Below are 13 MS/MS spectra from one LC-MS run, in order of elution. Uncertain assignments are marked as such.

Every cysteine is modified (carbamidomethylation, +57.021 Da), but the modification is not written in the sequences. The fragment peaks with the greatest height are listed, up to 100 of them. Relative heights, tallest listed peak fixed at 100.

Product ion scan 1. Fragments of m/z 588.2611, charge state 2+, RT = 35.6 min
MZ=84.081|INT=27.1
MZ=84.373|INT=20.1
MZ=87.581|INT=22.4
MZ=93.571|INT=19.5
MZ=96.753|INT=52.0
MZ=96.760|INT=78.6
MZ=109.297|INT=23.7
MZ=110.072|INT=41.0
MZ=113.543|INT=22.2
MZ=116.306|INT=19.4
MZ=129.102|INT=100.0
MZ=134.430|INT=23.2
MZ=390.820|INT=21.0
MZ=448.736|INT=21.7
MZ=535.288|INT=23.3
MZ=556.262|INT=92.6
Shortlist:
1. KSFNDYCNK | 0.60
Fragment annotation:
84.081 → Imm-K-NH3
129.102 → y1-H2O

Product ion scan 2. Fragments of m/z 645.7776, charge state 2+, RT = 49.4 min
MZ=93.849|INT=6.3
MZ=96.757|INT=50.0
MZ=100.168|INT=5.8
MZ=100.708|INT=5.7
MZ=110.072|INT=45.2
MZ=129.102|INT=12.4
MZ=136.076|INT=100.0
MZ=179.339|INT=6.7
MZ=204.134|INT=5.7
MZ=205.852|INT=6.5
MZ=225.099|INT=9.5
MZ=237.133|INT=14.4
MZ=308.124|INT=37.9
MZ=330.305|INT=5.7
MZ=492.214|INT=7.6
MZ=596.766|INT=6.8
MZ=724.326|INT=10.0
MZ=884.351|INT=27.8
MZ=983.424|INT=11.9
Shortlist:
1. SGYVCCGTTTGK | 0.90
Formula: C51H83N15O20S2
Theoretical neutral mass: 1289.5380 Da
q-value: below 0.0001
Fragment annotation:
129.102 → y1-H2O
136.076 → Imm-Y
204.134 → y2
308.124 → b3
492.214 → y9++
724.326 → y7
884.351 → y8
983.424 → y9

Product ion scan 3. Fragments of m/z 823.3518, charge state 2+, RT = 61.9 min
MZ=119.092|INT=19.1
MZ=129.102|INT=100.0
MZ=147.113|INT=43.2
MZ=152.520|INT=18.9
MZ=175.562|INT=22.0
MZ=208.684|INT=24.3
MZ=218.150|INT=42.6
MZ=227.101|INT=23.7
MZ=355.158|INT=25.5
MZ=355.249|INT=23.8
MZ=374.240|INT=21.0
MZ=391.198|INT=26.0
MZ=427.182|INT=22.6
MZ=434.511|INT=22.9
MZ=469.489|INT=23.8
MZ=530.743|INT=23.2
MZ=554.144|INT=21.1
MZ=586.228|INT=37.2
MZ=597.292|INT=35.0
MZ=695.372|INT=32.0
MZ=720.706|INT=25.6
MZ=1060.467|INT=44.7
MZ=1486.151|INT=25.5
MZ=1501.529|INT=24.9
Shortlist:
1. [-17.0265]-QKDCAPQACDDGVAK | 0.90
Formula: C65H104N20O26S2
Theoretical neutral mass: 1644.6872 Da
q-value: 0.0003
Fragment annotation:
129.102 → y1-H2O
147.113 → y1
218.150 → y2
355.158 → b3
374.240 → y4
530.743 → y10++
586.228 → b5
1060.467 → y10

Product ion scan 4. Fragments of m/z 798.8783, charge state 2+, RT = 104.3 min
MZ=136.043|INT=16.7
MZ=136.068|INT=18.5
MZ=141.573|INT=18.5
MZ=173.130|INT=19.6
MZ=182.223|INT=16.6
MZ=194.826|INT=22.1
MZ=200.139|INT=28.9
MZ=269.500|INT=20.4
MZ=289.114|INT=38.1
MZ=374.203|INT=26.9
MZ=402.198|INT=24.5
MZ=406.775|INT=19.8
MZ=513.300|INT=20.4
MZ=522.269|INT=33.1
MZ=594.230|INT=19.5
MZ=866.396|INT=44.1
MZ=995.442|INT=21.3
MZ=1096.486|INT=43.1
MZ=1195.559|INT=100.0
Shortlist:
1. SSNIVTETNEPYSR | 0.90
Formula: C66H105N19O27
Theoretical neutral mass: 1595.7427 Da
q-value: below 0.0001
Fragment annotation:
289.114 → b3
374.203 → a4
402.198 → b4
522.269 → y4
866.396 → y7
995.442 → y8
1096.486 → y9
1195.559 → y10

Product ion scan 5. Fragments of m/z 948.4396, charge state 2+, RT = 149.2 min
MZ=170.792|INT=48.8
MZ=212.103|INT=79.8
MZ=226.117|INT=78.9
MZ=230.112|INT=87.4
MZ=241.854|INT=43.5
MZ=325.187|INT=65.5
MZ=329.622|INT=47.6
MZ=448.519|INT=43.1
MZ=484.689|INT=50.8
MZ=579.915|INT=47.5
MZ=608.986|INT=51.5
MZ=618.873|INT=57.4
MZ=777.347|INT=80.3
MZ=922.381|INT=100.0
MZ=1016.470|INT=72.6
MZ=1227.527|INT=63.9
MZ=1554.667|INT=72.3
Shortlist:
1. QTIPQTFGTPGTGCQM[+15.9949]R | 0.90
Formula: C78H126N24O27S2
Theoretical neutral mass: 1894.8666 Da
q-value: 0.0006
Fragment annotation:
212.103 → b2-H2O
226.117 → internal-PQ
230.112 → b2
325.187 → b3-H2O
777.347 → y14++
922.381 → y8
1227.527 → y11

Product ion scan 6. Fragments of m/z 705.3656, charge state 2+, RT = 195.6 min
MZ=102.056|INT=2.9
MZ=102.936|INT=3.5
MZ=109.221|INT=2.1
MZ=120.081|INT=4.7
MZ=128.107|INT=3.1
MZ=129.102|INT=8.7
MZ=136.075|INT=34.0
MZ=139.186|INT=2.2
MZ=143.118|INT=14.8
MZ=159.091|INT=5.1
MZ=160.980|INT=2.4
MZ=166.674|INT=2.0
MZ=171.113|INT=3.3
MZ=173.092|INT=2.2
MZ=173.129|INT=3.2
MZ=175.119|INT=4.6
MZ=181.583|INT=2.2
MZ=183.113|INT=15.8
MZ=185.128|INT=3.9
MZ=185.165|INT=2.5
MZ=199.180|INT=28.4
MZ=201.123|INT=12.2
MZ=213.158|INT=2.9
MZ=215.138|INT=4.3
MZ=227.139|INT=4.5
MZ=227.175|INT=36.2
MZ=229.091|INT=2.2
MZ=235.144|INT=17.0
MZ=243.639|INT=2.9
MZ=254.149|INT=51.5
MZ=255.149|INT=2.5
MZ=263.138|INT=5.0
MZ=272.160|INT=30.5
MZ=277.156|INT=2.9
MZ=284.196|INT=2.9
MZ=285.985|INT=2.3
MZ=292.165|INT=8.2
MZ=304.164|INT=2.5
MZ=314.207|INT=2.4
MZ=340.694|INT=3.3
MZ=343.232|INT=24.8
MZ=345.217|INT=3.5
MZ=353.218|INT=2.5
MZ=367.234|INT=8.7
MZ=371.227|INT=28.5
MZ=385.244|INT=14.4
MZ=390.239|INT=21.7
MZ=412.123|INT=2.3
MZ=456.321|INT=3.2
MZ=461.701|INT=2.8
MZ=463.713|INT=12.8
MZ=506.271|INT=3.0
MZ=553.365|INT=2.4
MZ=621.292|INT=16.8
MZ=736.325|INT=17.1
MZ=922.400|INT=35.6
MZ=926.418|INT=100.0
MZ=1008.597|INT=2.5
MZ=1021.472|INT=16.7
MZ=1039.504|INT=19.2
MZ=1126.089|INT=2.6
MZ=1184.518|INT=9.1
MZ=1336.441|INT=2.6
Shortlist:
1. VTAVIPCYPYAR | 0.99
Formula: C65H100N16O17S
Theoretical neutral mass: 1408.7173 Da
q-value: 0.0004
Fragment annotation:
136.075 → Imm-Y
143.118 → internal-AV-CO
171.113 → internal-AV
173.092 → internal-TA
173.129 → a2
175.119 → y1
183.113 → b2-H2O
185.165 → internal-VI-CO
201.123 → b2
213.158 → internal-VI
254.149 → b3-H2O
272.160 → b3
284.196 → internal-AVI
343.232 → a4
353.218 → b4-H2O
371.227 → b4
385.244 → internal-TAVI
463.713 → y7++
506.271 → y4
926.418 → y7
1039.504 → y8

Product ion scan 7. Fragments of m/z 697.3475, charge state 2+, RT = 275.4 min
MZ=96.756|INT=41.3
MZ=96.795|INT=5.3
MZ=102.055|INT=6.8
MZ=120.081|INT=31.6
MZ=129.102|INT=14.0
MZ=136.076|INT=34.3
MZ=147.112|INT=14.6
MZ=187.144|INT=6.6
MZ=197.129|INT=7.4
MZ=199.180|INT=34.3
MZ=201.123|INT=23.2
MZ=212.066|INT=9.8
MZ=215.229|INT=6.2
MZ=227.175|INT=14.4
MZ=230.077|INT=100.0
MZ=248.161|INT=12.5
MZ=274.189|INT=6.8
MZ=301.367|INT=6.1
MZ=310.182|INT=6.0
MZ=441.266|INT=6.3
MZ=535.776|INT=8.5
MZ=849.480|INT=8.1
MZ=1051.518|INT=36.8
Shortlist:
1. DNLSDDIM[+15.9949]LLTK | 0.90
Formula: C58H100N14O23S
Theoretical neutral mass: 1392.6806 Da
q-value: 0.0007
Fragment annotation:
129.102 → y1-H2O
147.112 → y1
199.180 → internal-LL-CO
201.123 → internal-LS
212.066 → b2-H2O
227.175 → internal-LL
230.077 → b2
248.161 → y2
849.480 → y7
1051.518 → y9

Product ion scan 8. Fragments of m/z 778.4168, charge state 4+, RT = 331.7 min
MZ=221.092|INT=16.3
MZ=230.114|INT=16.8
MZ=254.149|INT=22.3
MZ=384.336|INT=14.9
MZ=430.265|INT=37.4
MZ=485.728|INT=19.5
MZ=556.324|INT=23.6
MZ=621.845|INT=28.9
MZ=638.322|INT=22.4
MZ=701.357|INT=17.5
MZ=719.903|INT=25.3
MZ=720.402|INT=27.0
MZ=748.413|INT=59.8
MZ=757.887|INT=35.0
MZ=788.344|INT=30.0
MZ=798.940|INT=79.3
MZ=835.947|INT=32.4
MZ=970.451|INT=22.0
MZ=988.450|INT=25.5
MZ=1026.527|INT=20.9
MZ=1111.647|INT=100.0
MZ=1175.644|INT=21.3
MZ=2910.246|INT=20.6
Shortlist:
1. KGDSEAAELSLATQLTGPVMPVQQTKPVSK | 0.90
Formula: C134H228N36O46S
Theoretical neutral mass: 3109.6329 Da
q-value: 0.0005
Fragment annotation:
230.114 → internal-TQ
254.149 → internal-GPV
430.265 → y4
485.728 → b10-H2O++
556.324 → y10++
621.845 → y11++
701.357 → b14++
719.903 → y13++
720.402 → y13++ isotope
748.413 → y14++
757.887 → b15++
788.344 → b8
798.940 → y15++
970.451 → b10-H2O
988.450 → b10
1111.647 → y10

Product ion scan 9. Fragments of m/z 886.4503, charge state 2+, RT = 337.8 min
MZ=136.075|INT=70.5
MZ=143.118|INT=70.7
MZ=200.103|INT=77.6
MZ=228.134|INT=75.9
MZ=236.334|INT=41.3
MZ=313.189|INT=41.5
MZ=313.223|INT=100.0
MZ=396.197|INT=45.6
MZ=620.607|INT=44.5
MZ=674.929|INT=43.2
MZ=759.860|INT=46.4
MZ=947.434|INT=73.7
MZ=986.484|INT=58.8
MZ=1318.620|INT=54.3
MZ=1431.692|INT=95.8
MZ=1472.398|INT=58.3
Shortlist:
1. VAGILEEIQCLQENR | 0.90
Formula: C74H126N22O26S
Theoretical neutral mass: 1770.8934 Da
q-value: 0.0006
Fragment annotation:
143.118 → a2
228.134 → b3
947.434 → y7
1318.620 → y10
1431.692 → y11

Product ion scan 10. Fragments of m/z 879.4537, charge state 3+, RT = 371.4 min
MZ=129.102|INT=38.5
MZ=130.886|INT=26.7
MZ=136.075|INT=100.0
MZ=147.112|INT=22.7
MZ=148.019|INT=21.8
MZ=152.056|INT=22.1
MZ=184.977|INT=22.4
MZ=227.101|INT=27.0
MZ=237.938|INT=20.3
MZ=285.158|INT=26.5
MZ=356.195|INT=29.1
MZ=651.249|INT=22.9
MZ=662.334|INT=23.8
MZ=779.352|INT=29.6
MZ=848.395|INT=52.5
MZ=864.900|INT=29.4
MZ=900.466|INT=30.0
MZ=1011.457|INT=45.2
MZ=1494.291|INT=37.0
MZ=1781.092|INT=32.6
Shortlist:
1. AVNAVNLLLPGTPTTYYGEEINMR | 0.90
Formula: C117H186N30O37S
Theoretical neutral mass: 2635.3316 Da
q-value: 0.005
Fragment annotation:
136.075 → Imm-Y
285.158 → b3
356.195 → b4
662.334 → y5
779.352 → y13-NH3++
848.395 → y7
864.900 → y15++
1011.457 → y8

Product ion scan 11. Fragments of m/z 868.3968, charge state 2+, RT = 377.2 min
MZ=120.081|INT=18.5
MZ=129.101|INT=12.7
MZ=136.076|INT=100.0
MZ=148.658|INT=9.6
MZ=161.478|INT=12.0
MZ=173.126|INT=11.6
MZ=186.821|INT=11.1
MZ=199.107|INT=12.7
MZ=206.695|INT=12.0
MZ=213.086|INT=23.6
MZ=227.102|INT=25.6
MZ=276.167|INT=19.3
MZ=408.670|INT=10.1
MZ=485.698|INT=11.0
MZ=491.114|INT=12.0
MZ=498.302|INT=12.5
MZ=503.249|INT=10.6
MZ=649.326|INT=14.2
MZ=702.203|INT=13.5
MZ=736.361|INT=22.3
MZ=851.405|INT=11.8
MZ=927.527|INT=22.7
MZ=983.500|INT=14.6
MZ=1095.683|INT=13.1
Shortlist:
1. RIYESDEQDPQAER | 0.60
Fragment annotation:
136.076 → Imm-Y
503.249 → y4
649.326 → b5

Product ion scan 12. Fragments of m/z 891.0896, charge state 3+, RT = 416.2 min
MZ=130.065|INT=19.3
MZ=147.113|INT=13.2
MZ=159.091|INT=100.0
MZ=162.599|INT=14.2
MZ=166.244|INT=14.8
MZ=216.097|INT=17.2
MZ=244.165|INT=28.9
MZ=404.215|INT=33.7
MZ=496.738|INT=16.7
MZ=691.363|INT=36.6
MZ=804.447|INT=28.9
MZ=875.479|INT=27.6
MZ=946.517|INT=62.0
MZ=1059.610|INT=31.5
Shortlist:
1. LDICQGM[+15.9949]LGDCWFLAAISSLAGEK | 0.90
Formula: C116H183N29O37S3
Theoretical neutral mass: 2670.2492 Da
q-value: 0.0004
Fragment annotation:
147.113 → y1
159.091 → Imm-W
404.215 → y4
691.363 → y7
804.447 → y8
875.479 → y9
946.517 → y10
1059.610 → y11

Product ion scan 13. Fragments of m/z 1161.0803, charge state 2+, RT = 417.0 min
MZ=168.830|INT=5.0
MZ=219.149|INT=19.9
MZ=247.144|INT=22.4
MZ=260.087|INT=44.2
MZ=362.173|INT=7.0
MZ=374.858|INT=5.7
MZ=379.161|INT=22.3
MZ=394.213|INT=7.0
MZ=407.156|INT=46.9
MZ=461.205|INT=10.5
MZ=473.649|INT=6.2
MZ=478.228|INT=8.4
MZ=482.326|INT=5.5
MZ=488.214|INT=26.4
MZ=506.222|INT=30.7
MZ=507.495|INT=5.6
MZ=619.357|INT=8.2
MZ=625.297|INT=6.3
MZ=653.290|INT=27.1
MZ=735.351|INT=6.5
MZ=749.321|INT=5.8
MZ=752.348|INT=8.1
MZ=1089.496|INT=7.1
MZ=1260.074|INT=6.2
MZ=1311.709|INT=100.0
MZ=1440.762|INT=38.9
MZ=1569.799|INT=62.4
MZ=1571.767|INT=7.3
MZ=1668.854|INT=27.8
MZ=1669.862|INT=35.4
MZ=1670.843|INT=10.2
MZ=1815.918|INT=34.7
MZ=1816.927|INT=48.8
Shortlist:
1. SGDFVFVEEPTYFLALSMLR | 0.90
Formula: C109H161N23O31S
Theoretical neutral mass: 2320.1450 Da
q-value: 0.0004
Fragment annotation:
219.149 → internal-FV-CO
247.144 → internal-FV
260.087 → b3
362.173 → internal-DFV
379.161 → a4
394.213 → internal-FVF
407.156 → b4
478.228 → a5
488.214 → b5-H2O
506.222 → b5
619.357 → y5
625.297 → a6
653.290 → b6
752.348 → b7
1089.496 → b10-H2O
1311.709 → y11
1440.762 → y12
1569.799 → y13
1668.854 → y14
1669.862 → y14 isotope

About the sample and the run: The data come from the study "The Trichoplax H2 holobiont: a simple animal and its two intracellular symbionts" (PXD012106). The sample analysed here came from Trichoplax sp. H2. Experimental condition: material: whole animals. Cleaved with trypsin. Mass spectrometer: Q Exactive. Fragmentation method: HCD.